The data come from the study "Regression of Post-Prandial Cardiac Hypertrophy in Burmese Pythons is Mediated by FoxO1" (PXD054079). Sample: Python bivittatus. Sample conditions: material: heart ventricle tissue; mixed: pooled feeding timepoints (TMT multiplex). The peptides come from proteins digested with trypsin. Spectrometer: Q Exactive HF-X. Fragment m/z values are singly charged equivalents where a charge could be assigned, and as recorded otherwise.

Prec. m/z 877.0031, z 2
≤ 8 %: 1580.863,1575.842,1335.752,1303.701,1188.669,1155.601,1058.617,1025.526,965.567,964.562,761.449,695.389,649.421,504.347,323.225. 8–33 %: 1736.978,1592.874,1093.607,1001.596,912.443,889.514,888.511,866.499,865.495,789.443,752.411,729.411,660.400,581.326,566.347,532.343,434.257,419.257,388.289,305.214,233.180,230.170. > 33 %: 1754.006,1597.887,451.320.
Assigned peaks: 451.320 [y1 +K[+304.2071]], 566.347 [y2 +D], 695.389 [y3 +E], 752.411 [y4 +G], 865.495 [y5 +L], 964.562 [y6 +V], 1093.607 [y7 +E], 419.257 [b1 +[+304.2071]-N], 532.343 [b2 +L], 660.400 [b3 +Q], 789.443 [b4 +E], 888.511 [b5 +V], 1001.596 [b6 +L], 1058.617 [b7 +G], 504.347 [a2], 761.449 [a4], 305.214 [whole tag]
Interpretation: [+304.2071]-NLQEVLGEDK[+304.2071] (99%)
Modifications: a TMTpro tag on the N-terminus and a TMTpro tag on K10
Molecular formula: C64[13C]14H131N15[15N]4O25
Theoretical neutral mass: 1751.9915 Da
Precursor mass error: +0.1 ppm
Source protein: Tyrosine--tRNA ligase (YARS, A0A9F2WKI5)
Observed mass: 1751.992 Da
Order taken from the database: none